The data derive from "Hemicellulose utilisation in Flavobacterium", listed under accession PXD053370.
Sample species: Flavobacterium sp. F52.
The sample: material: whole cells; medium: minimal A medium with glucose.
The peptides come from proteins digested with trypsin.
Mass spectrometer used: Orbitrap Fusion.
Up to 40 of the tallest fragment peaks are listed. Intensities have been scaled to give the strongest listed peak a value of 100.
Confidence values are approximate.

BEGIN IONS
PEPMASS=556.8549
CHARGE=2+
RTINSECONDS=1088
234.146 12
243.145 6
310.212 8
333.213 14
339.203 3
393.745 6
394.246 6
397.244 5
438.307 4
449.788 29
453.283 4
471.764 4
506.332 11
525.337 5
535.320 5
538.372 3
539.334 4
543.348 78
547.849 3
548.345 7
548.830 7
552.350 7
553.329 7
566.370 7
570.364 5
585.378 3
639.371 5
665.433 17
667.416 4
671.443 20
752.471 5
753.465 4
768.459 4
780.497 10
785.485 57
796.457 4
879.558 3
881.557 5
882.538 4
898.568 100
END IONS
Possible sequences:
#1 TILNKPIVSK: 99%
Modifications: none | Chemical formula: C51H93N13O14 | Calculated mass: 1111.6965 Da | Cleavages seen: 8 of 9 | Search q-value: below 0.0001 | Observed mass: 1111.695 Da
Peak assignments:
234.146 y_2
243.145 int(NK)
310.212 b_3-H2O
333.213 y_3
397.244 int(PIVS)
438.307 int(KPIV)
449.788 y_8++
453.283 int(LNKP)
506.332 y_9++
525.337 y_5-H2O
543.348 y_5
547.849 precursor-H2O++
548.345 precursor-NH3++
552.350 b_5-H2O
553.329 b_5-NH3
570.364 b_5
667.416 b_6
671.443 y_6
768.459 y_7-NH3
780.497 b_7
785.485 y_7
879.558 b_8
881.557 y_8-NH3
898.568 y_8